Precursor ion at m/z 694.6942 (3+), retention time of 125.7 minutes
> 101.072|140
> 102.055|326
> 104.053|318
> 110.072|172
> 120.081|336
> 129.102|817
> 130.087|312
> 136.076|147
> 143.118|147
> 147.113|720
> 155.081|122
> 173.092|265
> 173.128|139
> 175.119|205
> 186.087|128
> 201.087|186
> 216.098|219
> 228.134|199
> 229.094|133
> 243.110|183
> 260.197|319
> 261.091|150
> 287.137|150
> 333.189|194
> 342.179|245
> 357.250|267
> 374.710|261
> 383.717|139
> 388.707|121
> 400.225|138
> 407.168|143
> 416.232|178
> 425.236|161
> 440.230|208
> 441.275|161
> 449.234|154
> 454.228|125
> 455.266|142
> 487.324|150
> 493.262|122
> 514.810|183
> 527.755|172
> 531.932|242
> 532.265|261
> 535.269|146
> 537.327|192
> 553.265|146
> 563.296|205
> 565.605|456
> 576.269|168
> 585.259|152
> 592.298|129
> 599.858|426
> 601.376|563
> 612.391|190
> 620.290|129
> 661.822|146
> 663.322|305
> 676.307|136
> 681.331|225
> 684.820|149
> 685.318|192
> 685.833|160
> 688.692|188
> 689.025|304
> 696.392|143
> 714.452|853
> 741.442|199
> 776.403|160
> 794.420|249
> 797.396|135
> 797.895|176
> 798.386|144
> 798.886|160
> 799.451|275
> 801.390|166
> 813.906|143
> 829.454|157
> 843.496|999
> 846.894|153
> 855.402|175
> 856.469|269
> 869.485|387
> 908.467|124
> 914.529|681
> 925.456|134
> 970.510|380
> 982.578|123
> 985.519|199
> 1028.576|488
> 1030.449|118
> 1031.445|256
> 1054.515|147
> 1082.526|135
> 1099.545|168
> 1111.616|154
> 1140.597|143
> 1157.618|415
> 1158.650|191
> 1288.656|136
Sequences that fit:
1. EASHKQIMENAEINNIIK - firm, 99%
Modified residues: none; Calculated monoisotopic mass: 2081.0575 Da; Intensity explained: 56%; Backbone bonds with an ion: 15 of 17; Observed mass: 2081.061 Da
Fragment assignments:
843.496 → y7
714.452 → y6
129.102 → y1-H2O
147.113 → y1
914.529 → y8
601.376 → y5
1028.576 → y9
1157.618 → y10
102.055 → a1
260.197 → y2
104.053 → immonium M
130.087 → y1-NH3
663.322 → b6-H2O
689.025 → parent-NH3+++
173.092 → a2
794.420 → b7
342.179 → int(INN)
681.331 → b6
228.134 → int(IN)
685.318 → b12++ isotope
688.692 → parent-H2O+++
201.087 → b2
855.402 → b15++
527.755 → b9++
110.072 → immonium H
576.269 → b10-NH3++
776.403 → b7-H2O
798.886 → b14++ isotope
829.454 → y14++
846.894 → b15-NH3++
261.091 → int(ME)
487.324 → y4
684.820 → b12++
1054.515 → b9
553.265 → b5
535.269 → b5-H2O
798.386 → b14++
407.168 → b4-H2O
1140.597 → y10-NH3
455.266 → int(INNI)
101.072 → immonium Q
676.307 → b12-NH3++
1288.656 → y11
925.456 → b8
229.094 → int(NN)
620.290 → b11++
186.087 → int(NA)
454.228 → b8-H2O++
388.707 → b7-H2O++

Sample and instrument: This one is from Homo sapiens. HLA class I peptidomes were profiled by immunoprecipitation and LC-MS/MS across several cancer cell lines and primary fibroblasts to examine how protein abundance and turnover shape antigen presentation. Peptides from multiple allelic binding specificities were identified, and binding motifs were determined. Conditions of this sample: strain: HCC1937; material: cells; extract: HLA class I bound peptides (immunoprecipitation); method: Q Exactive. Acquired with HCD fragmentation.